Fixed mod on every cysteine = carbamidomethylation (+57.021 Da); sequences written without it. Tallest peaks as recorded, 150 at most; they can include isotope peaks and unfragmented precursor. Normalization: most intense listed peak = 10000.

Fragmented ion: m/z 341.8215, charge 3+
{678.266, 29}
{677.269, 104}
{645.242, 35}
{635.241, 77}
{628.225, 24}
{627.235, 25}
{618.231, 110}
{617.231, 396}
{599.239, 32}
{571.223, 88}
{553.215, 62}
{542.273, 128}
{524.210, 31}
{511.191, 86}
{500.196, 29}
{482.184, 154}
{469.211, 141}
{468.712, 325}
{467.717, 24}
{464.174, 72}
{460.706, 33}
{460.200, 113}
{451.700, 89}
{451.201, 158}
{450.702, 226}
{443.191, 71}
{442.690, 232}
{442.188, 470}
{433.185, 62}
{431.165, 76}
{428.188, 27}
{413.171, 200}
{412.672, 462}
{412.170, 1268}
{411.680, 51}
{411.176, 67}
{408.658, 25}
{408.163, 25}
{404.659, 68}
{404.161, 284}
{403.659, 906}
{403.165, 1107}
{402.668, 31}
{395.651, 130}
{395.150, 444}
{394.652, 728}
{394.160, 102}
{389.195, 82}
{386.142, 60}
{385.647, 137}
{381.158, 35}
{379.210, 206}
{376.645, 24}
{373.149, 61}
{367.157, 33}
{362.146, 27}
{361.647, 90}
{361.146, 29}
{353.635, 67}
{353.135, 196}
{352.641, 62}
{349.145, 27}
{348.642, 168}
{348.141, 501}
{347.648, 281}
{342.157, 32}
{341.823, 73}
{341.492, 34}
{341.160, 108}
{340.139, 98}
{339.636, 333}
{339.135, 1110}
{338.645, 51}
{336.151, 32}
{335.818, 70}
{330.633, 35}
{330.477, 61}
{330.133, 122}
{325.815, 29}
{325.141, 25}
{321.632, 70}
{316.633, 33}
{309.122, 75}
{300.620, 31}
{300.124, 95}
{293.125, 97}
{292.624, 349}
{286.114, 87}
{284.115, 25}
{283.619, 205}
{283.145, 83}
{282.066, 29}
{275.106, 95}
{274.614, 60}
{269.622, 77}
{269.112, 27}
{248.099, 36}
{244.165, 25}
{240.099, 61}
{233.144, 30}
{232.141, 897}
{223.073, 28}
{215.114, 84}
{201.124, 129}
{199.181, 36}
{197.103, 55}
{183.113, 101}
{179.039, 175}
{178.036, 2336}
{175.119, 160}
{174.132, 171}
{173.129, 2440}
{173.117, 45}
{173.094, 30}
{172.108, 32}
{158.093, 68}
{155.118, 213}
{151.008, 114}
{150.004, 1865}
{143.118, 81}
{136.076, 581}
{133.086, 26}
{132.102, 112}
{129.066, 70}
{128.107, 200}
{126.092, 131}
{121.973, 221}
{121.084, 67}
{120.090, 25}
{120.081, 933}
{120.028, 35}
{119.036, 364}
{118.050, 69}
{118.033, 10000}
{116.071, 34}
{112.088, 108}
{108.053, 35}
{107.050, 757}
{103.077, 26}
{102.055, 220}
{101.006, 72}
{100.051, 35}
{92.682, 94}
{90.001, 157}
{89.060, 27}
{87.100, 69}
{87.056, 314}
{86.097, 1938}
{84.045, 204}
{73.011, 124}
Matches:
1. SLEQYFGR with an aluminium ion in place of three protons (+23.958 Da); the site is not settled	90%
Matched peaks: 175.119 [y1]; 232.141 [y2]; 379.210 [y3]; 542.273 [y4]; 412.170 [y6++]; 468.712 [y7++]; 201.124 [b2]; 482.184 [b4]; 645.242 [b5]; 158.093 [y1-NH3]; 215.114 [y2-NH3]; 403.165 [y6-H2O++]; 403.659 [y6-NH3++]; 460.200 [y7-NH3++]; 183.113 [b2-H2O]; 464.174 [b4-H2O]; 627.235 [b5-H2O]; 628.225 [b5-NH3]; 173.129 [a2]; 335.818 [parent-H2O+++]; 341.823 [parent+++]; 395.150 [int LE[+23.9581]Q]; 84.045 [imm(Q-NH3)]; 86.097 [imm(L/I)]; 112.088 [imm(R-NH3)]; 120.081 [imm(F)]; 136.076 [imm(Y)]; 87.100 [imm(L/I) iso1]; 121.084 [imm(F) iso1]; 174.132 [a2 iso1]; 233.144 [y2 iso1]; 336.151 [parent-H2O+++ iso1]; 342.157 [parent+++ iso1]; 404.161 [y6-NH3++ iso1]; 404.659 [y6-NH3++ iso2]; 412.672 [y6++ iso1]; 413.171 [y6++ iso2]; 460.706 [y7-NH3++ iso1]; 469.211 [y7++ iso1]

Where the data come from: The sample: method: data-dependent acquisition. The protein sample was treated with trypsin for digestion. Dissociation method: HCD.